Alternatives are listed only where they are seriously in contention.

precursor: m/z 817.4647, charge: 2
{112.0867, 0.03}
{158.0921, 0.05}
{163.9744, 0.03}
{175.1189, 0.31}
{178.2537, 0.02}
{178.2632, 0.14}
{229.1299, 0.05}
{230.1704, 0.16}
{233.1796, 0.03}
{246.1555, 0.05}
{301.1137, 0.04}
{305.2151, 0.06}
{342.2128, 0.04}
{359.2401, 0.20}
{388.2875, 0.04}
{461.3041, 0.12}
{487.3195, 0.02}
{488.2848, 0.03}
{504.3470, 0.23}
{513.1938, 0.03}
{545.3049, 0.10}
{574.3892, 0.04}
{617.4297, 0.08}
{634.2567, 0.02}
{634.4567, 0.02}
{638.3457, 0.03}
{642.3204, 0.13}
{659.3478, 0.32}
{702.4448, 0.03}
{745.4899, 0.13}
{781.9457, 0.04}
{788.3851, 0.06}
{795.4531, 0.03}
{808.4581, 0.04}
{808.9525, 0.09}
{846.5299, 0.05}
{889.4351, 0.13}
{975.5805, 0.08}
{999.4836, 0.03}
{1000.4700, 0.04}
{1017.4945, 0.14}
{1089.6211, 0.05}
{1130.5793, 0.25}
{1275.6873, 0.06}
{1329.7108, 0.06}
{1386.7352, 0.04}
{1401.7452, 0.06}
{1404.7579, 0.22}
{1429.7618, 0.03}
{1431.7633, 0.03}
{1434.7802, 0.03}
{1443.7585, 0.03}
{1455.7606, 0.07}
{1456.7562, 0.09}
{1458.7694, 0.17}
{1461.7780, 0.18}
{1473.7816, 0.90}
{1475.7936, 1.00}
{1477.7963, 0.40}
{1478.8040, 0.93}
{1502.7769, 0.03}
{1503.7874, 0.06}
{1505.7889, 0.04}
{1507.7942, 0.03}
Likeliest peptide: AK(tmtpro)LQTENGELAR, probability 0.99
Intensity explained: 37%
Protein: Myosin-6 (Myh6, Q02566)
Residues: 1280-1291
Taxon: Mus musculus
Precursor neutral mass: 1632.915 Da
Assignments:
  112.0867 Imm-R-NH3
  158.0921 y1-NH3
  175.1189 y1
  229.1299 y2-NH3
  246.1555 y2
  301.1137 internal-ENG
  305.2151 whole tag
  342.2128 y3-NH3
  359.2401 y3
  487.3195 b2-NH3
  488.2848 y4
  504.3470 b2
  545.3049 y5
  617.4297 b3
  638.3457 b9^2
  642.3204 y6-NH3
  659.3478 y6
  745.4899 b4
  781.9457 y11^2
  788.3851 y7
  808.4581 parent-H2O^2
  808.9525 parent-NH3^2
  846.5299 b5
  889.4351 y8
  975.5805 b6
  999.4836 y9-H2O
  1000.4700 y9-NH3
  1017.4945 y9
  1089.6211 b7
  1130.5793 y10
  1275.6873 b9

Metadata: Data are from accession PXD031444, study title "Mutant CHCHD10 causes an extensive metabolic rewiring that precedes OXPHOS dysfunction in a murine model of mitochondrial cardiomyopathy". The sample analysed here came from Mus musculus. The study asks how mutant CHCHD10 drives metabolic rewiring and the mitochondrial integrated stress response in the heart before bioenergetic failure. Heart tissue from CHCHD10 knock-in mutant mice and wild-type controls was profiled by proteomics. Sample conditions: material: heart. Digestion protease: trypsin. Run on Orbitrap Fusion Lumos, fragmented with HCD.